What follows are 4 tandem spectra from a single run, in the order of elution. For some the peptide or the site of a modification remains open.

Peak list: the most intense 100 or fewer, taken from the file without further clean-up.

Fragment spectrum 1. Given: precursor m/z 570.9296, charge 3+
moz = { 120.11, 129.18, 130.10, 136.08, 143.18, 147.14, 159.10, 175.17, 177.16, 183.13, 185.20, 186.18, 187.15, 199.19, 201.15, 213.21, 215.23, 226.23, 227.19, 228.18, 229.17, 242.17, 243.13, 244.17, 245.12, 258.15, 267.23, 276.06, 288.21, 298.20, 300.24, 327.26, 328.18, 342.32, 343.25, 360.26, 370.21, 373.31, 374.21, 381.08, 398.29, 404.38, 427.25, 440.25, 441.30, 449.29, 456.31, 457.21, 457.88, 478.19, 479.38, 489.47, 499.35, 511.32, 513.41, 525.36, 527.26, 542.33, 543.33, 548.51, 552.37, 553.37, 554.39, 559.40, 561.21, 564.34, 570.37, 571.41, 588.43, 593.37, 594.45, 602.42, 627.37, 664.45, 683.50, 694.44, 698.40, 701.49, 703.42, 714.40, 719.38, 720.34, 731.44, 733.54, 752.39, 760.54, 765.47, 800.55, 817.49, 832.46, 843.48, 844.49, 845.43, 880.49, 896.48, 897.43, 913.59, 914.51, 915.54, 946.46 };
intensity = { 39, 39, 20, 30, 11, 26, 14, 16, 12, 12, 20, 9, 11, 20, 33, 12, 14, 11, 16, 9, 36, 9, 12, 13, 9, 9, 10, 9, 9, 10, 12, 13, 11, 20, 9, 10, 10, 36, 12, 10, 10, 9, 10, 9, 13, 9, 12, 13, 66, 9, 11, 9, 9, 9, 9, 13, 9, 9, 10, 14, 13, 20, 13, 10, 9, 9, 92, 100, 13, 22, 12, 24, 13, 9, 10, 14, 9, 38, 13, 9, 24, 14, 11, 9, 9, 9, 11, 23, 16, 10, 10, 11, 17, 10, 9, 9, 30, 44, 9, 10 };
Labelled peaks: immonium F = 120.11, y1-H2O = 129.18, immonium Y = 136.08, y1 = 147.14, a1 = 177.16, b3^2 = 229.17, y2 = 276.06, y3 = 373.31, y3 iso1 = 374.21, b3 = 457.21, b10^2 = 588.43, y5 = 593.37, y5 iso1 = 594.45, y6 = 694.44, b5 = 719.38, b5 iso1 = 720.34, y7 = 765.47, b6 = 832.46, b7 = 946.46
Top hit: [Carbamidomethyl]-FDHFDLNATGYPEK [more likely than not]; FDH[Carbamidomethyl]FDLNATGYPEK [less likely]
The fragments leave the site open.

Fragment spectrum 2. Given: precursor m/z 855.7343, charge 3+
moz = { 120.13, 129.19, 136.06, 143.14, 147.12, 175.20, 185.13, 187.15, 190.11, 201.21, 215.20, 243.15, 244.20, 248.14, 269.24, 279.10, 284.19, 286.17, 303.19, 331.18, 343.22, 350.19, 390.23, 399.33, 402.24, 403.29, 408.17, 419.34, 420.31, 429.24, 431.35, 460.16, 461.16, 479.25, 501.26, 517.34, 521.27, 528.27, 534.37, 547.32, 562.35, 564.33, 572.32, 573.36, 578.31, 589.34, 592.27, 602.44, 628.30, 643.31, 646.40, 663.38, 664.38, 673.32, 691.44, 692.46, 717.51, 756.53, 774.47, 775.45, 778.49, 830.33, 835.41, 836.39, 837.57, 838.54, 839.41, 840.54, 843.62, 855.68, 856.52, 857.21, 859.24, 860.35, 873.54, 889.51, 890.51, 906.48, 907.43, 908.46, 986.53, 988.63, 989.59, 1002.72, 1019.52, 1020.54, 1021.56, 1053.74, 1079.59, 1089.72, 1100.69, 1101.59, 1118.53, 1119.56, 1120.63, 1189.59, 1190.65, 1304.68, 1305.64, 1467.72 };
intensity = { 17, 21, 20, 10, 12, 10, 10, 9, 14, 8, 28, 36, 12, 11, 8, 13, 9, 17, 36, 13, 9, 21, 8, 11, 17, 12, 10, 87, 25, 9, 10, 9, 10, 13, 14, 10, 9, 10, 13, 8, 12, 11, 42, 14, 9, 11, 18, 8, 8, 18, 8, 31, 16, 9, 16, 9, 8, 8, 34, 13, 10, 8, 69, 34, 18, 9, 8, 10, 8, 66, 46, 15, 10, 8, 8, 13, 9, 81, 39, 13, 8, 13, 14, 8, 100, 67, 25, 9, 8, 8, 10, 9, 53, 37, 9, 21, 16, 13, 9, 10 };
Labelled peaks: immonium F = 120.13, y1-H2O = 129.19, y1 = 147.12, a1 = 190.11, y2 = 248.14, a2 = 303.19, b2 = 331.18, b3 = 460.16, y5 = 562.35, b4 = 589.34, y11^2 = 602.44, y7 = 774.47, y7 iso1 = 775.45, y15^2 = 859.24, y8 = 889.51, b7 = 986.53, y9 = 988.63, b16^2 = 1002.72, y18^2 = 1053.74, y19^2 = 1118.53
Top hit: [Carbamidomethyl]-C[Carbamidomethyl]LEEFLHNFDSKVDPDNTVTK [more likely than not]

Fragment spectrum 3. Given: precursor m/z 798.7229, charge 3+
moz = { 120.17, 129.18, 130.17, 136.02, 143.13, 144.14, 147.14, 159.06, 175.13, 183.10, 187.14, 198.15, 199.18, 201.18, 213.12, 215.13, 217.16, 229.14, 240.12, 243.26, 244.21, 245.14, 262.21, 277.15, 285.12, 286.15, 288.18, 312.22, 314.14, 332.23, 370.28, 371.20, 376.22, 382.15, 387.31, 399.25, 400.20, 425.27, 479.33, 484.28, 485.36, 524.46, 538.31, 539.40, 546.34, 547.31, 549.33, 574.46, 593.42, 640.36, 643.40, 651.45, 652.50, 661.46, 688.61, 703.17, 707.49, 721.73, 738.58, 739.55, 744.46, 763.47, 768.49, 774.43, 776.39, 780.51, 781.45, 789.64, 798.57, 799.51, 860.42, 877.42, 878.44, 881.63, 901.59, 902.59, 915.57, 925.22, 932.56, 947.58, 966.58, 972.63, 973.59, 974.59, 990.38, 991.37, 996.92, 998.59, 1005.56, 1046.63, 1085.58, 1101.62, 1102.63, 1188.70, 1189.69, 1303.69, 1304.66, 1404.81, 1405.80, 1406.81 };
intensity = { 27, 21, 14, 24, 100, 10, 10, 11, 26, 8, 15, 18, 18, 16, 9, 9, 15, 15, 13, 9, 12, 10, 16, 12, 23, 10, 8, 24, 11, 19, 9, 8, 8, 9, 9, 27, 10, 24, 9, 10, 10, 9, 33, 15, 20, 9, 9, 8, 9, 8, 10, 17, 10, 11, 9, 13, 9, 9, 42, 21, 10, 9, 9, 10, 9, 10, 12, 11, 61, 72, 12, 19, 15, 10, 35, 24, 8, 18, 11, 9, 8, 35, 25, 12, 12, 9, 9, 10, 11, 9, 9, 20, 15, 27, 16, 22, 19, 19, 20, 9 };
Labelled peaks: immonium F = 120.17, immonium Y = 136.02, a1 = 143.13, y1 = 175.13, b2 = 285.12, y2 = 312.22, b3 = 399.25, b3 iso1 = 400.20, y3 = 425.27, y4 = 538.31, y4 iso1 = 539.40, b4 = 546.34, b4 iso1 = 547.31, y5 = 651.45, y6 = 738.58, y6 iso1 = 739.55, b7-NH3 = 860.42, b7 = 877.42, y15^2 = 881.63, y7 = 901.59, y7 iso1 = 902.59, y16^2 = 925.22, y8 = 972.63, y8 iso1 = 973.59, y17^2 = 998.59, y9 = 1101.62, y9 iso1 = 1102.63, y10 = 1188.70, y10 iso1 = 1189.69, y11 = 1303.69, y11 iso1 = 1304.66, y12 = 1404.81, y12 iso1 = 1405.80
Top hit: [Carbamidomethyl]-INNFSEDITDSEAYSILLHR [more likely than not]

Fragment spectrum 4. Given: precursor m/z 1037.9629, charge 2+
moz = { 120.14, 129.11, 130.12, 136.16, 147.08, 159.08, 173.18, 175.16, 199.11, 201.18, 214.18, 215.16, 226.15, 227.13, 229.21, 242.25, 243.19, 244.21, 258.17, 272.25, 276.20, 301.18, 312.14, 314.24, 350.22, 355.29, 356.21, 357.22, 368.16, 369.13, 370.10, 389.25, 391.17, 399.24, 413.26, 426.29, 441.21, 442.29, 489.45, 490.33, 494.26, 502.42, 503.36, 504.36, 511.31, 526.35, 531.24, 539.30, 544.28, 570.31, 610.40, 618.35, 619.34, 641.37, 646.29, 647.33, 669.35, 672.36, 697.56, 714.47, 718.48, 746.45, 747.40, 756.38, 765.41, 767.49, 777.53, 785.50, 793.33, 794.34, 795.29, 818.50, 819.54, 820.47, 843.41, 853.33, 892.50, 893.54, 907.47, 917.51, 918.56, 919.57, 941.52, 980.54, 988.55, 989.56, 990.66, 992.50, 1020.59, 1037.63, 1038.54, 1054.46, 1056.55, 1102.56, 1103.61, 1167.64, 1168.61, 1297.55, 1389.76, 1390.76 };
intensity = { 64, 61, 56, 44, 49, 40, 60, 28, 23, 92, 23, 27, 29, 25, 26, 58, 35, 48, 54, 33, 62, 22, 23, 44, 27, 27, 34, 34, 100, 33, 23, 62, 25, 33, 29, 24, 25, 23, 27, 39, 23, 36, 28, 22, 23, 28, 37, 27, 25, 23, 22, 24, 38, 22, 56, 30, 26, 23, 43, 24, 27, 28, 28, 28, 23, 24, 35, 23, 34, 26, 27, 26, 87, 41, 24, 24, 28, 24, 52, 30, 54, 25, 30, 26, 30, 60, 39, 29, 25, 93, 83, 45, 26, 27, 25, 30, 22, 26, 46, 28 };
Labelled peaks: immonium F = 120.14, y1-H2O = 129.11, immonium Y = 136.16, y1 = 147.08, y2 = 276.20, b3-H2O = 350.22, b3 = 368.16, b3 iso1 = 369.13, y3 = 389.25, y4 = 502.42, b4 = 531.24, a5 = 618.35, y10^2 = 641.37, b5 = 646.29, b5 iso1 = 647.33, a6 = 765.41, y6 = 777.53, b6 = 793.33, b13^2 = 843.41, y7 = 892.50, b7 = 907.47, y8 = 1020.59, b8 = 1054.46, y9 = 1167.64, y9 iso1 = 1168.61, b10 = 1297.55
Top hit: DDHYDFNFQDFQILEK with an M+1 precursor [almost certain]
PTMs: none; Formula: C95H128N22O31; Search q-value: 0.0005

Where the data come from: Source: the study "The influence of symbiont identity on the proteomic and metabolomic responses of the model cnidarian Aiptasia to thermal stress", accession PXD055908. organism=Exaiptasia diaphana. Recorded for this sample: material: host tissue fraction (symbionts removed). Protein cleavage by trypsin. Spectra from Orbitrap Fusion Lumos, fragmentation method HCD. Expect fragment mass errors of up to 0.5 m/z.